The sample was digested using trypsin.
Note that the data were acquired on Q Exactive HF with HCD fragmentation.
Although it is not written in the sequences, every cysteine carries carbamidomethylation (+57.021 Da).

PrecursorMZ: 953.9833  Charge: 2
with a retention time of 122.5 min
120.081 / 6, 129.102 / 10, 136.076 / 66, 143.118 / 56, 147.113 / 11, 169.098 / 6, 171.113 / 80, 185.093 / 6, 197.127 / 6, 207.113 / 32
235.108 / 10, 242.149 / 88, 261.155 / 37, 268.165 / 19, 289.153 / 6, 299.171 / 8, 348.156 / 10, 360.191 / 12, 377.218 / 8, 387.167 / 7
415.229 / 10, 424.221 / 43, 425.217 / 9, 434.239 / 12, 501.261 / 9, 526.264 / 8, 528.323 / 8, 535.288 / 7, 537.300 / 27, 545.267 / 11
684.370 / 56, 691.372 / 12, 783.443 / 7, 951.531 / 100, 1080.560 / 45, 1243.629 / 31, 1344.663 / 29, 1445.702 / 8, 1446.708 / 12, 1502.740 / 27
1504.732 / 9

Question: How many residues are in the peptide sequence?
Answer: The peptide has 17 residues.

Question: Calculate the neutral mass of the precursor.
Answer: 1905.952 Da, found by subtracting 1.00728 from the m/z and multiplying the difference by 2.

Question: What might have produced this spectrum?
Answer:
* GLAYGTTYEPAVFLYNK [very high, 99%]

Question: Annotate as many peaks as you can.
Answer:
* 120.081 = imm. F
* 129.102 = y1-H2O
* 136.076 = imm. Y
* 143.118 = a2
* 147.113 = y1
* 169.098 = int. PA
* 171.113 = b2
* 207.113 = int. AY-CO
* 235.108 = int. AY
* 242.149 = b3
* 261.155 = y2
* 268.165 = int. PAV
* 424.221 = y3
* 537.300 = y4
* 545.267 = b6-H2O
* 684.370 = y5
* 783.443 = y6
* 951.531 = y8
* 1080.560 = y9
* 1243.629 = y10
* 1344.663 = y11
* 1502.740 = y13

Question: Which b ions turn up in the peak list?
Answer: b2 and b3.

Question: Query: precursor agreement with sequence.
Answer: The deviation from the calculated m/z of 953.9829 is +0.4 ppm.

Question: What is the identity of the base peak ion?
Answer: The ion observed at m/z 951.531 is y8. It represents the last 8 residues (PAVFLYNK), charge 1+.